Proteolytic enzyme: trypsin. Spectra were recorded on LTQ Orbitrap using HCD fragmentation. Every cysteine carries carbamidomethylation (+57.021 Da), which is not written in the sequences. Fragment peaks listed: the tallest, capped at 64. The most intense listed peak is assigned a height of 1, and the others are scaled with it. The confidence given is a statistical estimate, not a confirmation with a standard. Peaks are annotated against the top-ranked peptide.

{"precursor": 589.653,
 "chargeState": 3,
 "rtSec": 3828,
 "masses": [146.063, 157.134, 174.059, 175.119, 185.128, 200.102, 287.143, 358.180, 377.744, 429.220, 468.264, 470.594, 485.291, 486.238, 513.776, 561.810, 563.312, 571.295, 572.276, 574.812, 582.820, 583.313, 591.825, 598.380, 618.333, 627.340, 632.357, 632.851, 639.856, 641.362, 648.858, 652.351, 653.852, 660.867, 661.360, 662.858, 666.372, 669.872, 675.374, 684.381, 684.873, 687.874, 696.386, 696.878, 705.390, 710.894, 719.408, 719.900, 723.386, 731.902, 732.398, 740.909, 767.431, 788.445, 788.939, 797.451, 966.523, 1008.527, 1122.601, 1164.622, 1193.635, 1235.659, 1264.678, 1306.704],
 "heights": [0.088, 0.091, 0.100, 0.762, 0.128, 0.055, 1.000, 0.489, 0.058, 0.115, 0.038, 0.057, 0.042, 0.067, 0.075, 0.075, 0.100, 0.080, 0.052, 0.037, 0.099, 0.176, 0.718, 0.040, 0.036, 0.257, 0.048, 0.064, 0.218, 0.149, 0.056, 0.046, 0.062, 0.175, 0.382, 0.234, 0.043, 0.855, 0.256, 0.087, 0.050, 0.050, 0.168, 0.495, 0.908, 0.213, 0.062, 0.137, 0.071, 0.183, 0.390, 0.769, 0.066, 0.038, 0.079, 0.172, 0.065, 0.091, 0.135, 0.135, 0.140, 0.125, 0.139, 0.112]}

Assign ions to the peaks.
175.119	y1 +R
485.291	y4 +PGR
598.380	y5 +L
377.744	y6²⁺ +R
563.312	y10²⁺
591.825	y11²⁺ +G
641.362	y12²⁺ +V
669.872	y13²⁺ +G
705.390	y14²⁺ +A
470.594	y14³⁺
740.909	y15²⁺ +A
797.451	y16²⁺ +L
174.059	b1 +(+42.01)-M
287.143	b2 +L
358.180	b3 +A
429.220	b4 +A
486.238	b5 +G
468.264	y4-NH3
582.820	y11-H2O²⁺
583.313	y11-NH3²⁺
1264.678	y12-NH3
632.357	y12-H2O²⁺
632.851	y12-NH3²⁺
660.867	y13-H2O²⁺
661.360	y13-NH3²⁺
696.386	y14-H2O²⁺
696.878	y14-NH3²⁺
731.902	y15-H2O²⁺
732.398	y15-NH3²⁺
788.445	y16-H2O²⁺
788.939	y16-NH3²⁺
146.063	a1
157.134	int(LA-CO)
185.128	int(LA)
200.102	int(AAG)

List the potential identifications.
(+42.01)-MLAAGVGGQGERLPGRR
Posterior probability: 0.99